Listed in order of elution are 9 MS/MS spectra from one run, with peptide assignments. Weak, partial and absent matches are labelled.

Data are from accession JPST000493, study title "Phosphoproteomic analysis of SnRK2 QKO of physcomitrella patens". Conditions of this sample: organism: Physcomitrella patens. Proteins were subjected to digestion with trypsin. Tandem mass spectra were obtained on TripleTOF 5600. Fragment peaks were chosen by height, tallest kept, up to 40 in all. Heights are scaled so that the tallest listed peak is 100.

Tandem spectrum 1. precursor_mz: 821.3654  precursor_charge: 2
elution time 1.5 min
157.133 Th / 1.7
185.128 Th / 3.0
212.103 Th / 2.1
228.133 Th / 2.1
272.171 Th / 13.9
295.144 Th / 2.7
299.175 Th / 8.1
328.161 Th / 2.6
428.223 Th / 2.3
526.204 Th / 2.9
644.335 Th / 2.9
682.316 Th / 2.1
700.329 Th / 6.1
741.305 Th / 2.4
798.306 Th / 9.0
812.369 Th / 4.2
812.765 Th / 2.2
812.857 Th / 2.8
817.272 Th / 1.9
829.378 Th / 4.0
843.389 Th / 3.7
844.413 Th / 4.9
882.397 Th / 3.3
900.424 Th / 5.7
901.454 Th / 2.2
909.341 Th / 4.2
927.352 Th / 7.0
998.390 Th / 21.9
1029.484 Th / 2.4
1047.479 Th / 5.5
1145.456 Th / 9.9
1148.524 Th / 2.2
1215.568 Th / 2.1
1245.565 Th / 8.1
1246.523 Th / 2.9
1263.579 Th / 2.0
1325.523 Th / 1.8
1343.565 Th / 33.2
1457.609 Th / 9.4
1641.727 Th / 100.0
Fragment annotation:
- y2, 272.171
- y4, 526.204
- y6, 741.305
- y7, 798.306
- y8, 927.352
- y9, 998.390
- y10, 1145.456
- y11, 1246.523
- y12, 1343.565
- y13, 1457.609
- b2, 185.128
- b3, 299.175
- b6, 644.335
- b8, 844.413
- b9, 901.454
- y4-H3PO4, 428.223
- y7-H3PO4, 700.329
- y8-H3PO4, 829.378
- y8-H2O, 909.341
- y9-H3PO4, 900.424
- y10-H3PO4, 1047.479
- y11-H3PO4, 1148.524
- y12-H3PO4, 1245.565
- a2, 157.133
- precursor-H2O^2+, 812.369
- precursor-NH3^2+, 812.857
- precursor, 1641.727
- internal NP, 212.103
- internal IN, 228.133
Peptide call: AINPTFAEGSQSS(+79.97)PR 85% or AINPTFAEGSQS(+79.97)SPR 10%
Precursor error: -2.0 ppm
Precursor neutral mass: 1640.716 Da
Order not shown by the fragments: A1-I2, S10-Q11, S12-S13, P14-R15

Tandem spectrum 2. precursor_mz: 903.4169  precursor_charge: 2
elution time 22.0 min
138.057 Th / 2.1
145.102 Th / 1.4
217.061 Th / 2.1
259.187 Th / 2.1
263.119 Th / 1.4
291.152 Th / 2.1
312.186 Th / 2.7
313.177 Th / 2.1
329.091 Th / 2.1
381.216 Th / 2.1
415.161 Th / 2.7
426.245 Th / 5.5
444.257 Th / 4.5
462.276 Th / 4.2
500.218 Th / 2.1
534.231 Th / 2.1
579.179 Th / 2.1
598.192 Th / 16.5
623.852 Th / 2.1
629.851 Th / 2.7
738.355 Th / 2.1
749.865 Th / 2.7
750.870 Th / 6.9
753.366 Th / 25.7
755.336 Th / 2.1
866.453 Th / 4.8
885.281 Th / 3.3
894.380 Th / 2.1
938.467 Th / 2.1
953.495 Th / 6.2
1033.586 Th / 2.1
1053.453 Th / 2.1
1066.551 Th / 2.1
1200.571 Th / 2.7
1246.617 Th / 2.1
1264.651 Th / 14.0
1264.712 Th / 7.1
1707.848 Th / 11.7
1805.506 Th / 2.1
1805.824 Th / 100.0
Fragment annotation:
- y7, 753.366
- y8, 866.453
- y9, 953.495
- y10, 1066.551
- y12, 1264.651
- b9, 1053.453
- precursor, 1805.824
Peptide call: LNS(+79.97)M(+15.99)PTLSIPSAGEHR 90%
Precursor error: +0.7 ppm
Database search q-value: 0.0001
Precursor neutral mass: 1804.819 Da
Order not shown by the fragments: L1-M4, P5-T6, P10-R16

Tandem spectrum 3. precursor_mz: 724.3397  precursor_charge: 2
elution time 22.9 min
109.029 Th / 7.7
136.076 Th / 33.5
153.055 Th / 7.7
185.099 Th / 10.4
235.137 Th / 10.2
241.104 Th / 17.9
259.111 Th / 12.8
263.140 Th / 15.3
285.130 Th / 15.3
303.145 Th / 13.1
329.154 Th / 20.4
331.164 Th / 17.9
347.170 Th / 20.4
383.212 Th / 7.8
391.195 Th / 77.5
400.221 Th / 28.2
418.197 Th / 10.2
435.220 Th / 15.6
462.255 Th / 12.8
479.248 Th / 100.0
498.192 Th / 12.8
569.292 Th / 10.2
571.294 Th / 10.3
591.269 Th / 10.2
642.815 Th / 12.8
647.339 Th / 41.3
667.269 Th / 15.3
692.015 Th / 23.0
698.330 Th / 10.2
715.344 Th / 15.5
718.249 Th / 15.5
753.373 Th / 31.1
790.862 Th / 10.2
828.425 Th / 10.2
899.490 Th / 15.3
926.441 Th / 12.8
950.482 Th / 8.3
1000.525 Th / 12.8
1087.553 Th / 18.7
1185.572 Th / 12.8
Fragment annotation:
- y4, 498.192
- y8, 926.441
- b2, 263.140
- b9, 950.482
- y4-H3PO4, 400.221
- y9-H3PO4, 899.490
- y10-H3PO4, 1000.525
- y11-H3PO4, 1087.553
- precursor-H2O^2+, 715.344
- immonium Y, 136.076
Peptide call: VYSTALDSLPSS(+79.97)K 70% or VYSTALDSLPS(+79.97)SK 20%
Precursor neutral mass: 1446.665 Da

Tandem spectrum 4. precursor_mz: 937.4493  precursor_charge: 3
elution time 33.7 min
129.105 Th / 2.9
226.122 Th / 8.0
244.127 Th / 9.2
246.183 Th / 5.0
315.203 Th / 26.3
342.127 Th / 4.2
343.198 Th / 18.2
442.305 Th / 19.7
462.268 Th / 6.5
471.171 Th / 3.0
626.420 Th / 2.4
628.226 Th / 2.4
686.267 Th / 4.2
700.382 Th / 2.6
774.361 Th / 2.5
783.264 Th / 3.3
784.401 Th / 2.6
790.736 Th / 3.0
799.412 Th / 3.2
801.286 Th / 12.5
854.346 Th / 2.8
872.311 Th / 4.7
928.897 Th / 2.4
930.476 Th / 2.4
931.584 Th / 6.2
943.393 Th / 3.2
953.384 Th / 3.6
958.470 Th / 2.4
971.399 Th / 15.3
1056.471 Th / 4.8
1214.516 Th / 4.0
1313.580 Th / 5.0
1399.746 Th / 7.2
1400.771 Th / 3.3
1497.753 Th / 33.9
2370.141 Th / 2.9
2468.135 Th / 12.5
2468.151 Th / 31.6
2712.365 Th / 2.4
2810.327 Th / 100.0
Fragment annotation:
- y2, 246.183
- y4, 442.305
- y6, 626.420
- y9, 931.584
- y14, 1497.753
- y23, 2468.135
- b3, 244.127
- b4, 343.198
- b12, 1214.516
- b13, 1313.580
- y14-H3PO4, 1399.746
- y14-H3PO4^2+, 700.382
- y23-H3PO4, 2370.141
- b3-H2O, 226.122
- a4, 315.203
- precursor, 2810.327
- internal PED, 342.127
- internal PEDE, 471.171
- internal PEDESQ, 686.267
Peptide call: VSGVPEDESQDAVPSSQS(+79.97)PAHAIPVVK 60% or VSGVPEDESQDAVPSS(+79.97)QSPAHAIPVVK 15% or VSGVPEDESQDAVPS(+79.97)SQSPAHAIPVVK 10%
Precursor neutral mass: 2809.326 Da

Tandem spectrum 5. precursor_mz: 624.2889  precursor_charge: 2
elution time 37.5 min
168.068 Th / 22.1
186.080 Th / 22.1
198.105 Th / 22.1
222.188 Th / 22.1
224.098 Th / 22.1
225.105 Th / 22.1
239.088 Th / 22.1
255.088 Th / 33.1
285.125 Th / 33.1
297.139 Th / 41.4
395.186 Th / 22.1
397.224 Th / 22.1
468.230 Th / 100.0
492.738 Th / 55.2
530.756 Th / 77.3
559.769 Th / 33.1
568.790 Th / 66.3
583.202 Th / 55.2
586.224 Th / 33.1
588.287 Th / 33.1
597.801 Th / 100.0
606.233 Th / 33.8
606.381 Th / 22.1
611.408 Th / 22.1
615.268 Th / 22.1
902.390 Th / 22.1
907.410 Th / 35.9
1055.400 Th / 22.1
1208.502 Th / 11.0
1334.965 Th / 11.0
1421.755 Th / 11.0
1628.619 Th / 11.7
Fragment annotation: nothing assigned
Peptide call: unknown
Precursor neutral mass: 1246.563 Da

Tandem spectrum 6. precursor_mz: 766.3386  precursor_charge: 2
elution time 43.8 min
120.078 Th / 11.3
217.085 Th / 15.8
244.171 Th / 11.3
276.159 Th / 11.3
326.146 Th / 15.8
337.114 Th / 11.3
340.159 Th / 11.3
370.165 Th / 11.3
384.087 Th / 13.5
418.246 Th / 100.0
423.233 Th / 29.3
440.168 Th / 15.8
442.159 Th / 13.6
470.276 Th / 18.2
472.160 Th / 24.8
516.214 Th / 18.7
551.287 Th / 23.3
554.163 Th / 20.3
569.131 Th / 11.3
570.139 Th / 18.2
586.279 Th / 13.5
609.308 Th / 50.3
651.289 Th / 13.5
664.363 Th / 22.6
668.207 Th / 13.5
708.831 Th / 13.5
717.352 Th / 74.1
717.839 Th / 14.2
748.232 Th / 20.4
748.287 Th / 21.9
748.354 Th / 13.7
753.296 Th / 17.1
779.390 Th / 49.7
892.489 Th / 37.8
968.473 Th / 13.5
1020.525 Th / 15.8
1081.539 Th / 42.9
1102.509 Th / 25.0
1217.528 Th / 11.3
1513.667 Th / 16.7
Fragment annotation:
- y2, 276.159
- y3, 423.233
- y4, 551.287
- y5, 664.363
- y6, 779.390
- y7, 892.489
- y8, 1020.525
- b2, 217.085
- b3, 384.087
- b6, 753.296
- y10-H3PO4^2+, 609.308
- precursor-H3PO4^2+, 717.352
- immonium F, 120.078
Peptide call: SES(+79.97)QQLDLQFEK 95%
Precursor error: +1.5 ppm
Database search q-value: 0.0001
Precursor neutral mass: 1530.663 Da
Order not shown by the fragments: S1-E2, E11-K12

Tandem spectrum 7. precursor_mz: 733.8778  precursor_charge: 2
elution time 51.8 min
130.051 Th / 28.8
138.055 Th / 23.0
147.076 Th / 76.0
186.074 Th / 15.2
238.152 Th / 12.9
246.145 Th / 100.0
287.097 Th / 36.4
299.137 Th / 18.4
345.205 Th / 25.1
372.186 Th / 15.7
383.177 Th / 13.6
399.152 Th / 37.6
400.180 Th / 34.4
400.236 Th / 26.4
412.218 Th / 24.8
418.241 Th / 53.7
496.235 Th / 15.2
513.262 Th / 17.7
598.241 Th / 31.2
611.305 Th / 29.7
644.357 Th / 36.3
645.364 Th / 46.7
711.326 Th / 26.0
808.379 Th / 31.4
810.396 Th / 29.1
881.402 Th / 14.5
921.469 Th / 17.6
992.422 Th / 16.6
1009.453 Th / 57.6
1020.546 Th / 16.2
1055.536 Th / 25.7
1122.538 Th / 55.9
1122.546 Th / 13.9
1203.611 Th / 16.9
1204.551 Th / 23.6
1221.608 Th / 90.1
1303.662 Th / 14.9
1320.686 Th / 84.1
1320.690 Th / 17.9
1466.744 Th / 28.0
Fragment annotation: nothing assigned
Peptide call: no peptide assigned
Precursor neutral mass: 1465.741 Da

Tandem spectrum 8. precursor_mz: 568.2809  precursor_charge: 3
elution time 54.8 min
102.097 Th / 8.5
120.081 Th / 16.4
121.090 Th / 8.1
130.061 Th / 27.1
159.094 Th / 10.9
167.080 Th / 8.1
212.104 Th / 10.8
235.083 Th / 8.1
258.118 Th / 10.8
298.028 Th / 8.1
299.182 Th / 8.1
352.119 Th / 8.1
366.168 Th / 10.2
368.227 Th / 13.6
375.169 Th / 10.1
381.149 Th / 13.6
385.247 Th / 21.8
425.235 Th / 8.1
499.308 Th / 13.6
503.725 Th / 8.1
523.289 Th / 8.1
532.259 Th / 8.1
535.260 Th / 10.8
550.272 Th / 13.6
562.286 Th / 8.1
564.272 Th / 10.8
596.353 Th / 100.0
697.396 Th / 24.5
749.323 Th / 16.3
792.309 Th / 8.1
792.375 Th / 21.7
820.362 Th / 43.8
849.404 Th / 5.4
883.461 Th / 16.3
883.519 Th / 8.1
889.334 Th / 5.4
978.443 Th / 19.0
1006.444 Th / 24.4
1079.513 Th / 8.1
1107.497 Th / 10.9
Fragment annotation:
- y4, 499.308
- y5, 596.353
- y6, 697.396
- y7, 883.461
- b7, 749.323
- b7^2+, 375.169
- b8, 820.362
- b9, 1006.444
- b9^2+, 503.725
- b10, 1107.497
- y3-NH3, 368.227
- a9, 978.443
- precursor-H2O^3+, 562.286
- internal PN, 212.104
- immonium F, 120.081
- immonium W, 159.094
Peptide call: DRSGFEGAWTPNPLR 90%
Precursor error: -0.8 ppm
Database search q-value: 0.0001
Precursor neutral mass: 1701.821 Da
Order not shown by the fragments: D1-G7, N12-R15

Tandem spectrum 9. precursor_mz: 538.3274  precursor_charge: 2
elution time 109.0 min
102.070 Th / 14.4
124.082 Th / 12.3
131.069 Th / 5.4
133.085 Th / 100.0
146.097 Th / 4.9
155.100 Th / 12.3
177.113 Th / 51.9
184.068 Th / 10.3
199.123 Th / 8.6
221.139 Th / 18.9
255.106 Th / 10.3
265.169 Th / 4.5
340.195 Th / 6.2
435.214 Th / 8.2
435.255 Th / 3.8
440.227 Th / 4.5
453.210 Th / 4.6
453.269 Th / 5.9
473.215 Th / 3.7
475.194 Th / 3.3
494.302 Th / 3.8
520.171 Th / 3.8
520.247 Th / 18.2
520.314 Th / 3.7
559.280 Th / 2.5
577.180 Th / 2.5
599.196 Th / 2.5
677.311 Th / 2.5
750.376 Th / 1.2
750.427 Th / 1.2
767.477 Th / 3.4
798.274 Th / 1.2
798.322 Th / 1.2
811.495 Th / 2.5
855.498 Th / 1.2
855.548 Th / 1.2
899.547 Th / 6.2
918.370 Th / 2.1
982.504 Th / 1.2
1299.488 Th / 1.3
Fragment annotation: nothing assigned
Peptide call: unidentified
Precursor neutral mass: 1074.640 Da